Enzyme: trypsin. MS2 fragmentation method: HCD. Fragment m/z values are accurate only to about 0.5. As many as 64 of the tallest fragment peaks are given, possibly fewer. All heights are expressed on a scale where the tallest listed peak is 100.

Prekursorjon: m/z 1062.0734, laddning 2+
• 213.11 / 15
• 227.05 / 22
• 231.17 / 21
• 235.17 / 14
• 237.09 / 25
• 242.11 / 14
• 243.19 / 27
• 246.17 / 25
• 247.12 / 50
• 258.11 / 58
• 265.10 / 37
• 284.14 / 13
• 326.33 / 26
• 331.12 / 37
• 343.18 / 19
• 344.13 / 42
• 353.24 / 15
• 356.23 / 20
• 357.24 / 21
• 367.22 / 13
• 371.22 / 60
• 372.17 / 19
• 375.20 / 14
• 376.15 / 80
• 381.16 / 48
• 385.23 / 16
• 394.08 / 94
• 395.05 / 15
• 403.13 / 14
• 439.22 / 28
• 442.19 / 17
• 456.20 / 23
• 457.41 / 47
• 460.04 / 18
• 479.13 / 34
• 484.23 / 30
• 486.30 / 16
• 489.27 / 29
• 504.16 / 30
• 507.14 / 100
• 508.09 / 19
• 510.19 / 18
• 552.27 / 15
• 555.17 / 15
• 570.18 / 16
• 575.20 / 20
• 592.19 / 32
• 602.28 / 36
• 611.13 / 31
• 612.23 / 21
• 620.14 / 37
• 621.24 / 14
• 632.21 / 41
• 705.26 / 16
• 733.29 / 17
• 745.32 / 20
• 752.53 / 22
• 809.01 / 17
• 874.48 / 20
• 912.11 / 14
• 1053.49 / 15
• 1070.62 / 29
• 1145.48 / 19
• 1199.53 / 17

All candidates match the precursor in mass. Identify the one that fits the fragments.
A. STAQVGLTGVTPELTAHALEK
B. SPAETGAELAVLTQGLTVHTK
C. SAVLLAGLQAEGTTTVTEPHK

SAVLLAGLQAEGTTTVTEPHK, choice C. Matched b and y ions per candidate: 2 for A, 3 for B and 13 for C.

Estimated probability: 99%
Identified fragments:
| m/z | ion |
|---|---|
| 284.14 | y2 |
| 381.16 | y3 |
| 510.19 | y4 |
| 611.13 | y5 |
| 1070.62 | y10 |
| 1199.53 | y11 |
| 258.11 | b3 |
| 371.22 | b4 |
| 484.23 | b5 |
| 555.17 | b6 |
| 353.24 | b4-H2O |
| 343.18 | a4 |
| 456.20 | a5 |
| 372.17 | b4 isotope |